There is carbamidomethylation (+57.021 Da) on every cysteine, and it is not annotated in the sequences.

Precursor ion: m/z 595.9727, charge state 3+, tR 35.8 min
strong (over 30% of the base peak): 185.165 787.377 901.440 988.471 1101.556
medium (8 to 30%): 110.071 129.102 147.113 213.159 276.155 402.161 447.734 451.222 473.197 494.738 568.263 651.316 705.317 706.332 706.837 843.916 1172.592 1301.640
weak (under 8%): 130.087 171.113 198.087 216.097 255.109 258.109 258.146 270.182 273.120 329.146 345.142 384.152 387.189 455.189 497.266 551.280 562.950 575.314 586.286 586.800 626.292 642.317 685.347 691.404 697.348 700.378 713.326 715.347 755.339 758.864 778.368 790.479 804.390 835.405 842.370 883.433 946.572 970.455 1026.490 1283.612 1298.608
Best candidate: VLGSQEALSPVHYEEK (very high, 99%)
PTMs: none
Organism: Mus musculus
Observed mass: 1784.896 Da
Fragment ions:
mz,ion
110.071,H immonium
129.102,y1-H2O
130.087,y1-NH3
147.113,y1
171.113,int(LG)
185.165,a2
198.087,int(SQ-H2O)
213.159,b2
216.097,int(SQ)
255.109,int(GSQ-H2O)
258.109,int(QE)
258.146,y2-H2O
270.182,b3
273.120,int(GSQ)
276.155,y2
329.146,int(QEA)
345.142,int(SQE)
387.189,y3-H2O
402.161,int(GSQE)
451.222,y7(2+)
494.738,y8(2+)
551.280,y9(2+)
562.950,y15(3+)
568.263,y4
586.800,y10(2+)
626.292,int(PVHYE)
642.317,y11-H2O(2+)
651.316,y11(2+)
685.347,b7
705.317,y5
706.332,y12-H2O(2+)
706.837,y12-NH3(2+)
715.347,y12(2+)
755.339,int(PVHYEE)
758.864,y13(2+)
778.368,y14-H2O(2+)
787.377,y14(2+)
804.390,y6
835.405,y15-NH3(2+)
843.916,y15(2+)
883.433,y7-H2O
901.440,y7
970.455,y8-H2O
988.471,y8
1101.556,y9
1172.592,y10
1283.612,y11-H2O
1301.640,y11

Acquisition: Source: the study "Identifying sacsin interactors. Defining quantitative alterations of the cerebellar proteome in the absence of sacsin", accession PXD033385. Organisms in this study: Homo sapiens and Mus musculus. Mouse cerebellum lysed in 8 M urea, in-solution trypsin digestion, label-free nLC-ESI-MS/MS on Orbitrap Exploris 480; sacsin immunoprecipitation eluates from differentiated SH-SY5Y cells analysed on Q Exactive HF. The sample: strain: C57BL/6; material: cerebellum; genotype: wild type; extract: whole tissue lysate (8 M urea); method: Orbitrap Exploris 480. The peptides come from proteins digested with trypsin. The spectra were recorded with HCD fragmentation.